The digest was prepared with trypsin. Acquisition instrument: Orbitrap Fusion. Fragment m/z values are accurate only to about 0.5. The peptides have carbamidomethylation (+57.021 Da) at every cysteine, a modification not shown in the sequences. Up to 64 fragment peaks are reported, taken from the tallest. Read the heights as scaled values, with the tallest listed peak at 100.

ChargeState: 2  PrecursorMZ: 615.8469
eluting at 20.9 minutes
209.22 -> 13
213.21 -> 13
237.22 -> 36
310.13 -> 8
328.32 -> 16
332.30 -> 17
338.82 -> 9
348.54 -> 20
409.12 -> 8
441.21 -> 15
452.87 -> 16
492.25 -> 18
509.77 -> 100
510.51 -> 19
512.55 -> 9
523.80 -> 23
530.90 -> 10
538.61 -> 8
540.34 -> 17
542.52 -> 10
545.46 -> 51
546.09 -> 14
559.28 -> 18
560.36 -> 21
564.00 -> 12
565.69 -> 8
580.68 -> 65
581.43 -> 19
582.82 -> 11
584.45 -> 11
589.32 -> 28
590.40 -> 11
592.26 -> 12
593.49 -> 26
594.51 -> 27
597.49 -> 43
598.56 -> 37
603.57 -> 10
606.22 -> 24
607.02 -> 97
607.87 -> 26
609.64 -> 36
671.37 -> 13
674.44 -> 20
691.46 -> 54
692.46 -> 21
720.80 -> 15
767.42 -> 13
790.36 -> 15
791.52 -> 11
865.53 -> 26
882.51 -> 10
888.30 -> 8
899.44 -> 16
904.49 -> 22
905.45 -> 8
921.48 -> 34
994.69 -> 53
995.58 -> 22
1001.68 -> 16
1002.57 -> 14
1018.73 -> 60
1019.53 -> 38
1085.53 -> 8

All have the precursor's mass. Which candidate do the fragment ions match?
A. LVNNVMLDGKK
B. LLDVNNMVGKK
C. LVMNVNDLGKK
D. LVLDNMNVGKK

(A)
In terms of matched b and y ions, the counts are 15 for A, 7 for B, 10 for C and 13 for D.

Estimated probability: 99%
Assigned peaks:
509.77  y9^2
607.02  p-H2O^2
1018.73  y9
691.46  y6
904.49  y8
560.36  y5
692.46  y6 iso1
674.44  y6-NH3
540.34  b5
332.30  y3
899.44  b8
452.87  y8^2
441.21  b4
790.36  y7
767.42  b7-NH3
213.21  b2
671.37  b6
882.51  b8-NH3
310.13  b3-NH3
905.45  y8 iso1